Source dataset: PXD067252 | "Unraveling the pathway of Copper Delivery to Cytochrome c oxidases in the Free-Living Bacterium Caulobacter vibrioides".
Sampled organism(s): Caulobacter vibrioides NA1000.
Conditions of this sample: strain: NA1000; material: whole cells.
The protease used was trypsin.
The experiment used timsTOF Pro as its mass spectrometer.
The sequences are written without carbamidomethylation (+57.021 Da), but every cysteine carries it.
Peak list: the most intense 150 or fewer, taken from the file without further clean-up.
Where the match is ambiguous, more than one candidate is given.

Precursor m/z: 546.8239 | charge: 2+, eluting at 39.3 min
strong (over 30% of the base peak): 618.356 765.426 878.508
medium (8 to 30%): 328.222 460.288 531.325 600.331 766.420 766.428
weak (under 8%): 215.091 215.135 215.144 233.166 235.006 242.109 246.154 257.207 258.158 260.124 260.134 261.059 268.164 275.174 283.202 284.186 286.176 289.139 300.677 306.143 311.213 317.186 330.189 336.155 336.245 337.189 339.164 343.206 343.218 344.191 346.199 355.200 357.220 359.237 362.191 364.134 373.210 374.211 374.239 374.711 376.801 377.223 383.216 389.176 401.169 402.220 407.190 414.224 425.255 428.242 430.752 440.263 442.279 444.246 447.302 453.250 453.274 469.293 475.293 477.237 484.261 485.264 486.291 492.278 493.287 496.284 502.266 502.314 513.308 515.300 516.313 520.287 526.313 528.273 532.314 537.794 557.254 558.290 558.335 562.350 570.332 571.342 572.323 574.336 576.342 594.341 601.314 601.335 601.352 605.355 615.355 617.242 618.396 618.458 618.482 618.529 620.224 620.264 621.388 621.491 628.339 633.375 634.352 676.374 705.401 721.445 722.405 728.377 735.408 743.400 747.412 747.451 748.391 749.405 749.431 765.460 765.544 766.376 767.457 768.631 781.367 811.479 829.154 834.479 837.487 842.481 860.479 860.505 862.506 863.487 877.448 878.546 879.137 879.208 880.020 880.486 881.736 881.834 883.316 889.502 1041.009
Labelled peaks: 246.154 (y2), 260.124 (internal SAT), 268.164 (internal ATL-H2O), 286.176 (internal ATL), 300.677 (y6-H2O²⁺), 306.143 (internal FSA), 328.222 (b3), 359.237 (y3), 373.210 (internal SATL), 383.216 (y7²⁺), 407.190 (internal FSAT), 430.752 (y8-H2O²⁺), 442.279 (y4-H2O), 460.288 (y4), 475.293 (b4), 531.325 (y5), 615.355 (b6-H2O), 618.356 (y6), 747.412 (y7-H2O), 765.426 (y7), 860.505 (y8-H2O), 878.508 (y8)
Candidate sequences:
1. TLLFSATLAR | high, 99%
Modifications: none | Calculated mass: 1091.6339 Da | Mass error: -0.6 ppm | Intensity explained: 64% | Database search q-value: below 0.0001